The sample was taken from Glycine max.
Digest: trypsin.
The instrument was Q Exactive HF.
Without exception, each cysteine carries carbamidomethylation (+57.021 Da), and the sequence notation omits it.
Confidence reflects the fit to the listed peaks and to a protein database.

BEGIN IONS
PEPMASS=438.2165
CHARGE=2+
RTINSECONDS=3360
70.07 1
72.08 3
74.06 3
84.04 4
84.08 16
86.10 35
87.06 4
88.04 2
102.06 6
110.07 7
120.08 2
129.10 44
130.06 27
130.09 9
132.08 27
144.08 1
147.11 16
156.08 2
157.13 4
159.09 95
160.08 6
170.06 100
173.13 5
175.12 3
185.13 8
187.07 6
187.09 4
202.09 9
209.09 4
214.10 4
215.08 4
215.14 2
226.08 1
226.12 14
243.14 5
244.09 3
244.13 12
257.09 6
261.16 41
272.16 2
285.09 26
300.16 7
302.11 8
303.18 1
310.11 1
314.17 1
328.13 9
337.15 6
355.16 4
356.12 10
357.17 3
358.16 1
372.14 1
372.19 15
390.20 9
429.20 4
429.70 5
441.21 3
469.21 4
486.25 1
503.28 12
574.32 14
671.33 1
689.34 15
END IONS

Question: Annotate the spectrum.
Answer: 84.04 is E-H2O immonium, 84.08 is K-NH3 immonium, 86.10 is L/I immonium, 87.06 is N immonium, 88.04 is D immonium, 102.06 is E immonium, 129.10 is y1-H2O, 130.09 is y1-NH3, 147.11 is y1, 157.13 is internal-AL-CO, 159.09 is W immonium, 185.13 is internal-AL, 187.07 is internal-DA, 226.08 is internal-EN-H2O, 243.14 is y4-H2O 2+, 244.09 is internal-EN, 244.13 is y2-NH3, 261.16 is y2, 300.16 is internal-DAL, 302.11 is b2, 314.17 is internal-ALE, 357.17 is internal-LEN, 372.19 is y3-H2O, 390.20 is y3, 429.20 is internal-DALE, 429.70 is prec-NH3 2+, 486.25 is y4-NH3, 503.28 is y4, 574.32 is y5, 671.33 is y6-H2O, 689.34 is y6

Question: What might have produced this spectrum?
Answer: WDALENK
Certainty: 0.99
Runners-up: nothing close

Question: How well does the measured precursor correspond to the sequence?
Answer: That is an error of 0.0 ppm, since the calculated m/z is 438.2165.

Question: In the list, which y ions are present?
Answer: y1, y2, y3, y4, y5 and y6.

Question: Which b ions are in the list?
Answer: b2.